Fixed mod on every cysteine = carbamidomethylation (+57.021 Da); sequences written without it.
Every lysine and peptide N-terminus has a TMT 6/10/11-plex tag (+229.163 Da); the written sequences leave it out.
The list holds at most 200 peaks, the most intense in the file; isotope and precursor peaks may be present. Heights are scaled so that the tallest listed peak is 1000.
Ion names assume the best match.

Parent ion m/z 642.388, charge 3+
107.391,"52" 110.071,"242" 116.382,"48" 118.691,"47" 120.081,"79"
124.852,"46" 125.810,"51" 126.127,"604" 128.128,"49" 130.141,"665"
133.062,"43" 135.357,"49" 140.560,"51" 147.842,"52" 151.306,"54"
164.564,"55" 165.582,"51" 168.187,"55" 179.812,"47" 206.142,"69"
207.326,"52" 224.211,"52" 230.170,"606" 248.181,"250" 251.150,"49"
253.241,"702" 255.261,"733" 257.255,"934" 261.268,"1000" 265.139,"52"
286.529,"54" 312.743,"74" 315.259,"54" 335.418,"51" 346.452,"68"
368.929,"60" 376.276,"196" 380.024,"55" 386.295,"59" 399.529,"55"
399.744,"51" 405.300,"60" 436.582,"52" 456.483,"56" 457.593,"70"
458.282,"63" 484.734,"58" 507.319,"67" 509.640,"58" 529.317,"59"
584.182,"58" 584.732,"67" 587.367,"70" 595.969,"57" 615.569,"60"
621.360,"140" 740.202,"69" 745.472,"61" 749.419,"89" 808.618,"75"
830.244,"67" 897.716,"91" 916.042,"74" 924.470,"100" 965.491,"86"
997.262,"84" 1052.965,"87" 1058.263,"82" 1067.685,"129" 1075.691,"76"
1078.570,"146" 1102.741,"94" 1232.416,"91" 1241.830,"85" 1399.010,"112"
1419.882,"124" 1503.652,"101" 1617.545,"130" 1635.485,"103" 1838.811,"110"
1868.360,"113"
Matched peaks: y1 +K 376.276; y2 +M 507.319; y3 +N 621.360; y4 +Q 749.419; y6 +DT 965.491; y7 +L 1078.570; b5 1075.691; Imm-F 120.081; cleaved tag 230.170; reporter ion 126.127; reporter ion 128.128; reporter ion 130.141
Peptide: KFILDTQNMK, 90%
Monoisotopic mass: 1924.1424 Da
Neutral mass: 1924.142 Da
Order not shown by the fragments: K1-I3

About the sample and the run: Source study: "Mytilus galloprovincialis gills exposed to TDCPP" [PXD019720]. Material from Mytilus galloprovincialis was analysed. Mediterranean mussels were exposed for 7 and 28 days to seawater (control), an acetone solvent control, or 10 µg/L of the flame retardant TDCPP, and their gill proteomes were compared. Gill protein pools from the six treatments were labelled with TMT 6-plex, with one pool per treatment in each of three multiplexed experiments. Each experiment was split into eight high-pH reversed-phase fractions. Gill proteins extracted in urea/thiourea/CHAPS, pooled (4 gills), acetone-precipitated, reduced, alkylated, trypsin-digested, TMT6plex-labelled, high-pH reversed-phase fractionated (8 fractions); nanoLC-MS/MS on an LTQ Orbitrap Elite. Sample conditions: run type: fraction series; material: gills; mixed conditions: control, solvent control (acetone) and TDCPP 10 µg/L at 7 and 28 days; extract: high pH reversed-phase peptide fraction; fraction: fraction 8. The peptides result from digestion with trypsin. The measurements were made on LTQ Orbitrap Elite.